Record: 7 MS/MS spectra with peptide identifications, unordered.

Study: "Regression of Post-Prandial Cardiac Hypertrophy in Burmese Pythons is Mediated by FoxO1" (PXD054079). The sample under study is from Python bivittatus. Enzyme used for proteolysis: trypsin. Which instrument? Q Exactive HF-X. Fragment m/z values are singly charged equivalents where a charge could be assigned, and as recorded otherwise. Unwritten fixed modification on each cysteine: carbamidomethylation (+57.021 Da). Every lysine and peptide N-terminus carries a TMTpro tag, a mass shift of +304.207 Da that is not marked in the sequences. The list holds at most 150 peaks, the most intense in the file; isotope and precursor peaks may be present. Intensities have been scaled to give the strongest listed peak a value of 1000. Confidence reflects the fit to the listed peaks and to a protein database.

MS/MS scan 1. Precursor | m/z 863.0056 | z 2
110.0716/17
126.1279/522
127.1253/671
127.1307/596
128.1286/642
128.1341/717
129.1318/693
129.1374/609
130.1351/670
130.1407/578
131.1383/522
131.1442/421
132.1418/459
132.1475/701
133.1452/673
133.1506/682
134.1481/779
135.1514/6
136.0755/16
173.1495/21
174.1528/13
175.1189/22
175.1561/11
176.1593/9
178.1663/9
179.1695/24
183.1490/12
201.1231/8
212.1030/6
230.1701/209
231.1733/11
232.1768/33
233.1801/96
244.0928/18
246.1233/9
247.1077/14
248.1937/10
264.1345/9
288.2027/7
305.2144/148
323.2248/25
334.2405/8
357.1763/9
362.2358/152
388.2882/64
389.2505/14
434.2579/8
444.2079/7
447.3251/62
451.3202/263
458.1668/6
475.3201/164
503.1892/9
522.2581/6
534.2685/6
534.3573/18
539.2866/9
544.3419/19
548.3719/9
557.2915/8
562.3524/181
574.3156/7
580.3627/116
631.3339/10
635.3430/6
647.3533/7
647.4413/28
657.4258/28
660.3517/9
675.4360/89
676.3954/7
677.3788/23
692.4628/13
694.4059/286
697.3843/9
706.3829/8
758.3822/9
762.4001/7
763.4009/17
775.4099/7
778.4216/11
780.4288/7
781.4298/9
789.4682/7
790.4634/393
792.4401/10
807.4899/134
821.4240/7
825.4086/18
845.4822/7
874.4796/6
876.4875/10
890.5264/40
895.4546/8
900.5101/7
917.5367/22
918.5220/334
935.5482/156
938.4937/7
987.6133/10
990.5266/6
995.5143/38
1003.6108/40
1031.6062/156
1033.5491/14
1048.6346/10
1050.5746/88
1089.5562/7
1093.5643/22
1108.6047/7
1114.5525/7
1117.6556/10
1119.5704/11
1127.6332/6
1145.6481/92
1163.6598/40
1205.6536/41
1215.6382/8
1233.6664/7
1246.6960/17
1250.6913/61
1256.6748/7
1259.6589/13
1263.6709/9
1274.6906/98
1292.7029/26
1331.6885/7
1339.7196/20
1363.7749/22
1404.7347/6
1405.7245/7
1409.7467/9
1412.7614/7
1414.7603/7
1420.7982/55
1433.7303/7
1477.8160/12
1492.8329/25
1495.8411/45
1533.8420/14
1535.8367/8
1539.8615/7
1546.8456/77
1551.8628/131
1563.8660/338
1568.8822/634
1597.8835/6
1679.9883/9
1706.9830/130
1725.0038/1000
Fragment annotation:
* 451.32 = y1 +K
* 580.36 = y2 +E
* 694.41 = y3 +N
* 807.49 = y4 +I
* 935.55 = y5 +Q
* 1050.57 = y6 +D
* 1163.66 = y7 +L
* 1250.69 = y8 +S
* 1363.77 = y9 +L
* 362.24 = b1 +G
* 475.32 = b2 +L
* 562.35 = b3 +S
* 675.44 = b4 +L
* 790.46 = b5 +D
* 918.52 = b6 +Q
* 1031.61 = b7 +I
* 1145.65 = b8 +N
* 1274.69 = b9 +E
* 676.40 = y3-H2O
* 677.38 = y3-NH3
* 917.54 = y5-H2O
* 1033.55 = y6-NH3
* 1233.67 = y8-NH3
* 544.34 = b3-H2O
* 657.43 = b4-H2O
* 900.51 = b6-H2O
* 1127.63 = b8-H2O
* 1256.67 = b9-H2O
* 334.24 = a1
* 447.33 = a2
* 534.36 = a3
* 647.44 = a4
* 890.53 = a6
* 1003.61 = a7
* 1117.66 = a8
* 1246.70 = a9
* 1725.00 = parent
* 201.12 = LS internal
* 244.09 = DQ internal
* 357.18 = LDQ internal
* 444.21 = SLDQ internal
* 305.21 = cleaved tag
* 126.13 = reporter ion
* 127.13 = reporter ion
* 127.13 = reporter ion
* 128.13 = reporter ion
* 128.13 = reporter ion
* 129.13 = reporter ion
* 129.14 = reporter ion
* 130.14 = reporter ion
* 130.14 = reporter ion
* 131.14 = reporter ion
* 131.14 = reporter ion
* 132.14 = reporter ion
* 132.15 = reporter ion
* 133.15 = reporter ion
* 133.15 = reporter ion
* 134.15 = reporter ion
* 135.15 = reporter ion
Leading candidate: GLSLDQINEK [99%]
Molecular formula: C63[13C]14H131N15[15N]4O24 | Share of listed intensity explained: 84% | Backbone bonds with an ion: 9 of 9 | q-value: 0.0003 | Protein: Laminin subunit beta-2-like (LOC103065111, A0A9F2R7Z9) | Order not shown by the fragments: none

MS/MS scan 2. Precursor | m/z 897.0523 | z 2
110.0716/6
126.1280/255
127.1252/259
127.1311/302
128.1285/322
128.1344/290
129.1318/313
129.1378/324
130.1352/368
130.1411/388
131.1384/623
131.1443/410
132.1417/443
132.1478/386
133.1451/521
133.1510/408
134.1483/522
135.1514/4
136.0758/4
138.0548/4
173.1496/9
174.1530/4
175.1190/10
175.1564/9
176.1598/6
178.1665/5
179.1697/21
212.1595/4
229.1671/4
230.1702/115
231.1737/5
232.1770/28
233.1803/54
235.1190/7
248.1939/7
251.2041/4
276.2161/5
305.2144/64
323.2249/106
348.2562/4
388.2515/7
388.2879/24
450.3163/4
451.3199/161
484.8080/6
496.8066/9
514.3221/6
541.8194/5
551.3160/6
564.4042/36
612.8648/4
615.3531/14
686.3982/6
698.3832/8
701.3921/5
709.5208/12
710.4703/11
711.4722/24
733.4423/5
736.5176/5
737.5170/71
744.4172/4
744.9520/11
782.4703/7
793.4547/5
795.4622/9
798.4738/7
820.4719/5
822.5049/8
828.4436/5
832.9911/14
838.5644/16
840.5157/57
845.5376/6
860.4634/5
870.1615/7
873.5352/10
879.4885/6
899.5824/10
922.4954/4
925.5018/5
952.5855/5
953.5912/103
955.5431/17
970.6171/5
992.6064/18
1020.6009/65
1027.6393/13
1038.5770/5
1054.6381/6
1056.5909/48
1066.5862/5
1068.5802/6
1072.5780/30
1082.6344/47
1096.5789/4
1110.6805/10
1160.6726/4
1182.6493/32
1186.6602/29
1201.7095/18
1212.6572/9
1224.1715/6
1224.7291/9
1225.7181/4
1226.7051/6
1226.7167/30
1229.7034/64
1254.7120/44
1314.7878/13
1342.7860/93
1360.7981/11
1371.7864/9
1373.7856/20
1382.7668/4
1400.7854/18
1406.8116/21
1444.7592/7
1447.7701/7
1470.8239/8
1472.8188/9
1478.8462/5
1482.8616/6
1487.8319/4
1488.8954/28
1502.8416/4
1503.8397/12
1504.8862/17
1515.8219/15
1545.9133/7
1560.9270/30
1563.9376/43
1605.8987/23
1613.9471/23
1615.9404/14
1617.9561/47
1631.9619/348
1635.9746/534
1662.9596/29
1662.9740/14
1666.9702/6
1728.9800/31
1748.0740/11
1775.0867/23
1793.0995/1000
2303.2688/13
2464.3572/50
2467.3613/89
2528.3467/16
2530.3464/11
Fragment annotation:
* 451.32 = y1 +K
* 564.40 = y2 +I
* 711.47 = y3 +F
* 840.52 = y4 +E
* 955.54 = y5 +D
* 1056.59 = y6 +T
* 737.52 = b1 +K
* 838.56 = b2 +T
* 953.59 = b3 +D
* 1082.63 = b4 +E
* 541.82 = b4++
* 1229.70 = b5 +F
* 615.35 = b5++
* 1342.79 = b6 +I
* 822.50 = y4-H2O
* 1038.58 = y6-H2O
* 709.52 = a1
* 1054.64 = a4
* 1201.71 = a5
* 1314.79 = a6
* 1793.10 = parent
* 305.21 = cleaved tag
* 126.13 = reporter ion
* 127.13 = reporter ion
* 127.13 = reporter ion
* 128.13 = reporter ion
* 128.13 = reporter ion
* 129.13 = reporter ion
* 129.14 = reporter ion
* 130.14 = reporter ion
* 130.14 = reporter ion
* 131.14 = reporter ion
* 131.14 = reporter ion
* 132.14 = reporter ion
* 132.15 = reporter ion
* 133.15 = reporter ion
* 133.15 = reporter ion
* 134.15 = reporter ion
* 135.15 = reporter ion
Leading candidate: KTDEFIK [99%]
Molecular formula: C64[13C]21H140N12[15N]6O22 | Share of listed intensity explained: 76% | Backbone bonds with an ion: 6 of 6 | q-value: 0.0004 | Protein: Ubiquinone biosynthesis protein (COQ9, A0A9F5MX43) | Order not shown by the fragments: none

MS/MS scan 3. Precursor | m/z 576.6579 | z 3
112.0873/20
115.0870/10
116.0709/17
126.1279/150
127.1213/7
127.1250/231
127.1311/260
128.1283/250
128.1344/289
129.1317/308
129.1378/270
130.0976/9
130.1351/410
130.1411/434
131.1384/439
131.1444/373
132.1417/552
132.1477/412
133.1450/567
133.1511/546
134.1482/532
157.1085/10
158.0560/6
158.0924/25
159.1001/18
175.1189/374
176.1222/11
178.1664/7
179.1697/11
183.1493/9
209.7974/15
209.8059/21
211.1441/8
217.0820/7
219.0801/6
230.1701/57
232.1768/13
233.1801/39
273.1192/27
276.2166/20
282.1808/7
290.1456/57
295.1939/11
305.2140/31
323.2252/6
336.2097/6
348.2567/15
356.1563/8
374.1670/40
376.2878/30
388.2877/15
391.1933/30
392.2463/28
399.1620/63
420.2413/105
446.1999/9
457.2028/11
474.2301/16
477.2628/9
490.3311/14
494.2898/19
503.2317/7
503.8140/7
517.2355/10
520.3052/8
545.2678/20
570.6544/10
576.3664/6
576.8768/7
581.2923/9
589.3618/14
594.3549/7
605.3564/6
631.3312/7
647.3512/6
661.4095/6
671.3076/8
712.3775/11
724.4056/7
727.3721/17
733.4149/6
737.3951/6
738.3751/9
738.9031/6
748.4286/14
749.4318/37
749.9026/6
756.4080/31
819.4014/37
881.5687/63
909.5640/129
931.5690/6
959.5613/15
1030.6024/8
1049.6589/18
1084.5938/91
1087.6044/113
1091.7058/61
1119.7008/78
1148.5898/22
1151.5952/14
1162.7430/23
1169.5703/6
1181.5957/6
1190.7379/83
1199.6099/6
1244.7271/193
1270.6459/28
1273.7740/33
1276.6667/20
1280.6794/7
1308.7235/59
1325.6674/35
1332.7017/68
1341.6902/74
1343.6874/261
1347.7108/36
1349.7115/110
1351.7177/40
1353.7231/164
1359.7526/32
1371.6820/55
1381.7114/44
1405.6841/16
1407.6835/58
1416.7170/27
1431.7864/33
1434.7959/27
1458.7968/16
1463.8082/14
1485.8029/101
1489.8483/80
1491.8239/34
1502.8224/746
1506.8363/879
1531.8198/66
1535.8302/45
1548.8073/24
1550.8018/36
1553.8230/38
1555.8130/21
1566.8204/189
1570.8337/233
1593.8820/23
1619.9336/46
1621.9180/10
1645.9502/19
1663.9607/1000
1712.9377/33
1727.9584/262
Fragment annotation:
* 175.12 = y1 +R
* 290.15 = y2 +D
* 391.19 = y3 +T
* 819.40 = y7
* 1308.72 = y9 +GK
* 420.24 = b1 +D
* 477.26 = b2 +G
* 909.56 = b3 +K
* 503.81 = b4++ +P
* 1119.70 = b5 +L
* 1190.74 = b6 +A
* 157.11 = y1-H2O
* 158.09 = y1-NH3
* 273.12 = y2-NH3
* 374.17 = y3-NH3
* 474.23 = y4-CH4SO
* 545.27 = y5-CH4SO
* 1244.73 = y9-CH4SO
* 1273.77 = b7-CH4SO
* 1489.85 = b9-CH4SO
* 1535.83 = b9-H2O
* 392.25 = a1
* 881.57 = a3
* 1091.71 = a5
* 1162.74 = a6
* 570.65 = parent-H2O+++
* 1727.96 = parent
* 112.09 = imm R-NH3
* 305.21 = cleaved tag
* 126.13 = reporter ion
* 127.12 = reporter ion
* 127.13 = reporter ion
* 127.13 = reporter ion
* 128.13 = reporter ion
* 128.13 = reporter ion
* 129.13 = reporter ion
* 129.14 = reporter ion
* 130.14 = reporter ion
* 130.14 = reporter ion
* 131.14 = reporter ion
* 131.14 = reporter ion
* 132.14 = reporter ion
* 132.15 = reporter ion
* 133.15 = reporter ion
* 133.15 = reporter ion
* 134.15 = reporter ion
* 176.12 = y1 isotope
Leading candidate: DGKPLAM(+15.99)TDR [99%]
Molecular formula: C61[13C]14H128N16[15N]4O23S | Share of listed intensity explained: 58% | Backbone bonds with an ion: 9 of 9 | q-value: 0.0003 | Protein: Titin (TTN, A0A9F5I8Y1) | Order not shown by the fragments: none

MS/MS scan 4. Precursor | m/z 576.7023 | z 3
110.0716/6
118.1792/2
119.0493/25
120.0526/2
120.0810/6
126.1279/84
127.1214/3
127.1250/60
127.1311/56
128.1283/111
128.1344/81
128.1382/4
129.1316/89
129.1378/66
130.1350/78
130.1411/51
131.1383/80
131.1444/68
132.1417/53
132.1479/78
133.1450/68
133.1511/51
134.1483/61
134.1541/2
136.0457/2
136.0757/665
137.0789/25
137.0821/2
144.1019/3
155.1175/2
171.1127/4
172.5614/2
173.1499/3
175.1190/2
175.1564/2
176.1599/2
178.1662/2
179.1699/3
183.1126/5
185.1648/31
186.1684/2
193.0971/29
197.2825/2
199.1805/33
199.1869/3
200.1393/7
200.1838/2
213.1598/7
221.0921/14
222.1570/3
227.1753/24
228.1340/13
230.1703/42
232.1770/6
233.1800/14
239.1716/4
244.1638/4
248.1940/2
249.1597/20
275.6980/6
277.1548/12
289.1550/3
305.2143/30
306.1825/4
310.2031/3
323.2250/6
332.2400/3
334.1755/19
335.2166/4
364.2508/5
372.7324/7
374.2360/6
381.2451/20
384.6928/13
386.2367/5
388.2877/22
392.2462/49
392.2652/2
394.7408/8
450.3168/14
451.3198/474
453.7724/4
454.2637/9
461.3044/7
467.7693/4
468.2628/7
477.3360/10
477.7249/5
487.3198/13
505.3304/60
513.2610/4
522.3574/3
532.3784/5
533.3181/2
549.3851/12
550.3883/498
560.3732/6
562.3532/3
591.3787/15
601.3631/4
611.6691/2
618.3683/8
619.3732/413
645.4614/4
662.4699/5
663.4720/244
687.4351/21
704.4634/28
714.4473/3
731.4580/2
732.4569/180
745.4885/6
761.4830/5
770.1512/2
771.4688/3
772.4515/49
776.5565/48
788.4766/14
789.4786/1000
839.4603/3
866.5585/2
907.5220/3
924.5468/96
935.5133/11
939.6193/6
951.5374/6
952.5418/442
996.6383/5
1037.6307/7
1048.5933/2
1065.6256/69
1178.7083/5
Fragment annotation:
* 451.32 = y1 +K
* 550.39 = y2 +V
* 275.70 = y2++
* 663.47 = y3 +L
* 332.24 = y3++
* 776.56 = y4 +L
* 939.62 = y5 +Y
* 996.64 = y6 +G
* 392.25 = b1 +S
* 505.33 = b2 +I
* 619.37 = b3 +N
* 732.46 = b4 +I
* 789.48 = b5 +G
* 952.54 = b6 +Y
* 1065.63 = b7 +L
* 1178.71 = b8 +L
* 532.38 = y2-H2O
* 645.46 = y3-H2O
* 487.32 = b2-H2O
* 601.36 = b3-H2O
* 714.45 = b4-H2O
* 771.47 = b5-H2O
* 772.45 = b5-NH3
* 935.51 = b6-NH3
* 1048.59 = b7-NH3
* 364.25 = a1
* 477.34 = a2
* 591.38 = a3
* 704.46 = a4
* 761.48 = a5
* 924.55 = a6
* 1037.63 = a7
* 171.11 = IG internal
* 185.16 = LV-CO internal
* 193.10 = GY-CO internal
* 199.18 = LL-CO internal
* 200.14 = IN-CO internal
* 213.16 = LV internal
* 221.09 = GY internal
* 227.18 = LL internal
* 228.13 = IN internal
* 249.16 = YL-CO internal
* 277.15 = YL internal
* 334.18 = IGY internal
* 136.08 = imm Y
* 305.21 = cleaved tag
* 126.13 = reporter ion
* 127.12 = reporter ion
* 127.13 = reporter ion
* 127.13 = reporter ion
* 128.13 = reporter ion
* 128.13 = reporter ion
* 128.14 = reporter ion
* 129.13 = reporter ion
* 129.14 = reporter ion
* 130.14 = reporter ion
* 130.14 = reporter ion
* 131.14 = reporter ion
* 131.14 = reporter ion
* 132.14 = reporter ion
* 132.15 = reporter ion
* 133.15 = reporter ion
* 133.15 = reporter ion
* 134.15 = reporter ion
* 134.15 = reporter ion
* 137.08 = imm Y isotope
* 186.17 = LV-CO internal isotope
* 200.18 = LL-CO internal isotope
Leading candidate: SINIGYLLVK [99%]
Molecular formula: C69[13C]14H140N14[15N]4O20 | Share of listed intensity explained: 94% | Backbone bonds with an ion: 9 of 9 | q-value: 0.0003 | Protein: Collagen alpha-2(IV) chain (LOC103053883, A0A9F2WHF2) | Order not shown by the fragments: none

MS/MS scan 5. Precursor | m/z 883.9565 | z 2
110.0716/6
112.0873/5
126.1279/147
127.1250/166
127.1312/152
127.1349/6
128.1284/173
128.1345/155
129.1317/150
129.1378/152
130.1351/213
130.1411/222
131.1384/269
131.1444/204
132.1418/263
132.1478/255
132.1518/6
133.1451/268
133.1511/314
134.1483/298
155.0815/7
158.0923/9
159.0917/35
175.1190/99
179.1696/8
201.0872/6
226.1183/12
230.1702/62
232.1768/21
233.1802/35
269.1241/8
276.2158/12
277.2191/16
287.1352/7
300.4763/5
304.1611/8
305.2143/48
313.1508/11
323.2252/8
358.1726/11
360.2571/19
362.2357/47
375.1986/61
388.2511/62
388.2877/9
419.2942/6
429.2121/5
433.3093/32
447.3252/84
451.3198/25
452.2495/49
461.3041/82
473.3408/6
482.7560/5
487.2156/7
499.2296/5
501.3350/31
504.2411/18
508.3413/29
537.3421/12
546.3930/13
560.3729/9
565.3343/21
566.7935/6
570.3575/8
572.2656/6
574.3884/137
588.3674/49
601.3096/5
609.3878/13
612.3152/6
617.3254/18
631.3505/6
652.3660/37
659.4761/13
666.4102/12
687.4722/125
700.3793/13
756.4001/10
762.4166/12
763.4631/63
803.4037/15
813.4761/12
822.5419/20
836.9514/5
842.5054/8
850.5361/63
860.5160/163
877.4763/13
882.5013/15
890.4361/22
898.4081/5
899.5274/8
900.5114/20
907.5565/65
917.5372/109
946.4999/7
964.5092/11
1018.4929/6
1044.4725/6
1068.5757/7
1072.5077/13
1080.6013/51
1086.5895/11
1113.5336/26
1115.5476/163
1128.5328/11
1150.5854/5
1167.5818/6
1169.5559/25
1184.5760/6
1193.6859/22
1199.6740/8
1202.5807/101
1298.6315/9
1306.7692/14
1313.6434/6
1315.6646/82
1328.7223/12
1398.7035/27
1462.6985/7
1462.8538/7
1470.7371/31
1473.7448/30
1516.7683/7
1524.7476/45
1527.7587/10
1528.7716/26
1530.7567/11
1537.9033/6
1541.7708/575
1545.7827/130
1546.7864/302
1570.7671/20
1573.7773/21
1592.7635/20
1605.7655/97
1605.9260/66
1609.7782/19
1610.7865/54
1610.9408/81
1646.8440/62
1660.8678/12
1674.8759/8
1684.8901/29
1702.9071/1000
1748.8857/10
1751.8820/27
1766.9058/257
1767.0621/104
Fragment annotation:
* 175.12 = y1 +R
* 304.16 = y2 +E
* 375.20 = y3 +A
* 504.24 = y4 +E
* 617.33 = y5 +I
* 803.40 = y6 +W
* 890.44 = y7 +S
* 1018.49 = y8 +Q
* 1115.55 = y9 +P
* 1202.58 = y10 +S
* 1315.66 = y11 +I
* 452.25 = b1 +M(+15.99)
* 565.33 = b2 +I
* 652.37 = b3 +S
* 877.48 = b5 +PQ
* 964.51 = b6 +S
* 1150.59 = b7 +W
* 158.09 = y1-NH3
* 287.14 = y2-NH3
* 358.17 = y3-NH3
* 487.22 = y4-NH3
* 1184.58 = y10-H2O
* 1298.63 = y11-NH3
* 501.34 = b2-CH4SO
* 588.37 = b3-CH4SO
* 813.48 = b5-CH4SO
* 900.51 = b6-CH4SO
* 946.50 = b6-H2O
* 1086.59 = b7-CH4SO
* 1199.67 = b8-CH4SO
* 1328.72 = b9-CH4SO
* 537.34 = a2
* 1766.91 = parent
* 112.09 = imm R-NH3
* 159.09 = imm W
* 305.21 = cleaved tag
* 126.13 = reporter ion
* 127.13 = reporter ion
* 127.13 = reporter ion
* 127.13 = reporter ion
* 128.13 = reporter ion
* 128.13 = reporter ion
* 129.13 = reporter ion
* 129.14 = reporter ion
* 130.14 = reporter ion
* 130.14 = reporter ion
* 131.14 = reporter ion
* 131.14 = reporter ion
* 132.14 = reporter ion
* 132.15 = reporter ion
* 132.15 = reporter ion
* 133.15 = reporter ion
* 133.15 = reporter ion
* 134.15 = reporter ion
Leading candidate: M(+15.99)ISPQSWIEAER [90%]
Molecular formula: C71[13C]7H124N18[15N]2O24S | Share of listed intensity explained: 51% | Backbone bonds with an ion: 11 of 11 | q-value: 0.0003 | Protein: Paraplegin (SPG7, A0A9F2R0X7) | Order not shown by the fragments: none

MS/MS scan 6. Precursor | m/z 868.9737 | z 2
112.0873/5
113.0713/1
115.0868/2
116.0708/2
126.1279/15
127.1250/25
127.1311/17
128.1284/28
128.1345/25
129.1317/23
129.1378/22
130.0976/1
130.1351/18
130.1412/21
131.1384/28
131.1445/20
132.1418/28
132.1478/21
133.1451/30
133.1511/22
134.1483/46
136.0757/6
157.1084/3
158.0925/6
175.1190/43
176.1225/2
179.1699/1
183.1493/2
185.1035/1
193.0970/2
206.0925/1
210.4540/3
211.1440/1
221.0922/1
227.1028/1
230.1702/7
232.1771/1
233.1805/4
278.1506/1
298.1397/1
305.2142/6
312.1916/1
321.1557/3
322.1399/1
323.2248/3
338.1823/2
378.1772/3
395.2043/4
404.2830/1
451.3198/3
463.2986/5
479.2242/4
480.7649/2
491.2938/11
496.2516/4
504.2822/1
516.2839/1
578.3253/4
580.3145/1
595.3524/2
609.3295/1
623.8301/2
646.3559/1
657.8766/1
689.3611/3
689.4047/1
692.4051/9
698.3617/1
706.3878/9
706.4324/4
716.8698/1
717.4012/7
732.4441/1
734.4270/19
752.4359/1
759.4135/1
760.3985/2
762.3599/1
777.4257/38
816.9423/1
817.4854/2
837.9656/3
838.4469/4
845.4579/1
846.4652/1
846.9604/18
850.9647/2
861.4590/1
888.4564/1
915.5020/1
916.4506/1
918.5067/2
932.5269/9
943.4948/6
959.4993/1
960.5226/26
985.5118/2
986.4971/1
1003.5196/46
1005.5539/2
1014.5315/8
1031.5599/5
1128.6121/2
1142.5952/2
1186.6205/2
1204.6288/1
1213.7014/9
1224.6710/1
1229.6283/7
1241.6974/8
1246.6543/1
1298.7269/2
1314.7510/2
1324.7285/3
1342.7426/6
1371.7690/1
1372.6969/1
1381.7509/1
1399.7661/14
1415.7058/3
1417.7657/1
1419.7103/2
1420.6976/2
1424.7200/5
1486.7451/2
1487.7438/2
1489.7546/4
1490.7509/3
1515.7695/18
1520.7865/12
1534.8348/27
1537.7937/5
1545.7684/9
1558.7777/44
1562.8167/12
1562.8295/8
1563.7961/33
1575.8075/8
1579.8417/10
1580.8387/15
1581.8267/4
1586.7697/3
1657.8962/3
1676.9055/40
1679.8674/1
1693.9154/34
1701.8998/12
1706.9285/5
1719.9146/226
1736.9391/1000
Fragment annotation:
* 175.12 = y1 +R
* 338.18 = y2 +Y
* 395.20 = y3 +G
* 496.25 = y4 +T
* 609.33 = y5 +I
* 706.39 = y6 +P
* 777.43 = y7 +A
* 1003.52 = y9 +PE
* 580.31 = y10++ +R
* 1246.65 = y11 +S
* 623.83 = y11++
* 491.29 = b1 +W
* 578.33 = b2 +S
* 734.43 = b3 +R
* 960.52 = b5 +PE
* 1031.56 = b6 +A
* 516.28 = b6++
* 1128.61 = b7 +P
* 1241.70 = b8 +I
* 1342.74 = b9 +T
* 1399.77 = b10 +G
* 1562.82 = b11 +Y
* 157.11 = y1-H2O
* 158.09 = y1-NH3
* 321.16 = y2-NH3
* 378.18 = y3-NH3
* 479.22 = y4-NH3
* 689.36 = y6-NH3
* 759.41 = y7-H2O
* 760.40 = y7-NH3
* 888.46 = y8-H2O
* 985.51 = y9-H2O
* 986.50 = y9-NH3
* 1142.60 = y10-NH3
* 1229.63 = y11-NH3
* 717.40 = b3-NH3
* 943.49 = b5-NH3
* 1014.53 = b6-NH3
* 1224.67 = b8-NH3
* 1324.73 = b9-H2O
* 1381.75 = b10-H2O
* 463.30 = a1
* 706.43 = a3
* 932.53 = a5
* 1213.70 = a8
* 1314.75 = a9
* 1371.77 = a10
* 1534.83 = a11
* 1736.94 = parent
* 112.09 = imm R-NH3
* 136.08 = imm Y
* 305.21 = cleaved tag
* 126.13 = reporter ion
* 127.13 = reporter ion
* 127.13 = reporter ion
* 128.13 = reporter ion
* 128.13 = reporter ion
* 129.13 = reporter ion
* 129.14 = reporter ion
* 130.14 = reporter ion
* 130.14 = reporter ion
* 131.14 = reporter ion
* 131.14 = reporter ion
* 132.14 = reporter ion
* 132.15 = reporter ion
* 133.15 = reporter ion
* 133.15 = reporter ion
* 134.15 = reporter ion
* 176.12 = y1 isotope
Leading candidate: WSRPEAPITGYR [90%]
Molecular formula: C73[13C]7H122N20[15N]2O21 | Share of listed intensity explained: 74% | Backbone bonds with an ion: 10 of 11 | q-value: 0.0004 | Protein: Fibronectin (FN1, A0A9F5IAW4) | Order not shown by the fragments: P4-E5

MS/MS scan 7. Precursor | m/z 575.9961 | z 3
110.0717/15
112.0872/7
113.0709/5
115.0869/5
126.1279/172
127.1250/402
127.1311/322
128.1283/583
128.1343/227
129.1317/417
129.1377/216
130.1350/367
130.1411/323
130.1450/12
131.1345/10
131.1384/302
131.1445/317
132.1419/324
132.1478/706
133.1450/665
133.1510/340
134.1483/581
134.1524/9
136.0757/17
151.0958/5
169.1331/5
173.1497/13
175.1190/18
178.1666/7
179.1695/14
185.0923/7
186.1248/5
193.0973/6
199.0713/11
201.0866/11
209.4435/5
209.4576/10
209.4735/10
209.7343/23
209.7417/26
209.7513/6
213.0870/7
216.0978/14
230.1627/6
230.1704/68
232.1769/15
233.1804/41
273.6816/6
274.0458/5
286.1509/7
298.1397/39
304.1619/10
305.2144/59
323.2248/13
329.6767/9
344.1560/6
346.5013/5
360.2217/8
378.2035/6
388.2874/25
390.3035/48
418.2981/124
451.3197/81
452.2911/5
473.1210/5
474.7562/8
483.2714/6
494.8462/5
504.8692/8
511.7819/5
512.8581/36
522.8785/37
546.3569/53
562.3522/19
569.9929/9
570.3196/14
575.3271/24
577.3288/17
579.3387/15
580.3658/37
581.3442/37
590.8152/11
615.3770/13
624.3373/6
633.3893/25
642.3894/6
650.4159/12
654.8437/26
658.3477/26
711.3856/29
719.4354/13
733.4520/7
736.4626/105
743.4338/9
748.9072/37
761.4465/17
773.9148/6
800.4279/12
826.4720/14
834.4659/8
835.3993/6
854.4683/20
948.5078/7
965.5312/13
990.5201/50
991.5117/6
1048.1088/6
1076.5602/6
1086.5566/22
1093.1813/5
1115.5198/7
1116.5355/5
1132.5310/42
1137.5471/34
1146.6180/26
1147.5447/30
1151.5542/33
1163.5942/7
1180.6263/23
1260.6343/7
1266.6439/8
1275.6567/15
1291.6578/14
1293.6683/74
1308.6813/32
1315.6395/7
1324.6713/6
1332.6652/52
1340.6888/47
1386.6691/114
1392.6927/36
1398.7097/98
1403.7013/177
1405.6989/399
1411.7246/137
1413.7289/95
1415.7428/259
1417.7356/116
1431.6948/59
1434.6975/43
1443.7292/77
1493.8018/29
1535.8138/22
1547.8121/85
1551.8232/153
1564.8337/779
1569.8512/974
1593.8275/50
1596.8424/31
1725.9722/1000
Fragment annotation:
* 451.32 = y1 +K
* 580.37 = y2 +E
* 736.46 = y3 +R
* 965.53 = y5 +ND
* 483.27 = y5++
* 1180.63 = y7 +SQ
* 590.82 = y7++
* 1308.68 = y8 +Q
* 654.84 = y8++
* 418.30 = b1 +I
* 546.36 = b2 +Q
* 633.39 = b3 +S
* 761.45 = b4 +Q
* 990.52 = b6 +ND
* 1146.62 = b7 +R
* 1275.66 = b8 +E
* 562.35 = y2-H2O
* 719.44 = y3-NH3
* 360.22 = y3-NH3++
* 834.47 = y4-NH3
* 948.51 = y5-NH3
* 474.76 = y5-NH3++
* 1076.56 = y6-NH3
* 1163.59 = y7-NH3
* 1291.66 = y8-NH3
* 615.38 = b3-H2O
* 743.43 = b4-H2O
* 390.30 = a1
* 733.45 = a4
* 569.99 = parent-H2O+++
* 570.32 = parent-NH3+++
* 1725.97 = parent
* 112.09 = imm R-NH3
* 305.21 = cleaved tag
* 126.13 = reporter ion
* 127.13 = reporter ion
* 127.13 = reporter ion
* 128.13 = reporter ion
* 128.13 = reporter ion
* 129.13 = reporter ion
* 129.14 = reporter ion
* 130.14 = reporter ion
* 130.14 = reporter ion
* 130.15 = reporter ion
* 131.13 = reporter ion
* 131.14 = reporter ion
* 131.14 = reporter ion
* 132.14 = reporter ion
* 132.15 = reporter ion
* 133.15 = reporter ion
* 133.15 = reporter ion
* 134.15 = reporter ion
* 134.15 = reporter ion
Leading candidate: IQSQNDREK [90%]
Molecular formula: C60[13C]14H126N18[15N]4O24 | Share of listed intensity explained: 62% | Backbone bonds with an ion: 7 of 8 | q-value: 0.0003 | Protein: Leucine--tRNA ligase, cytoplasmic (LARS, A0A9F2WH84) | Order not shown by the fragments: N5-D6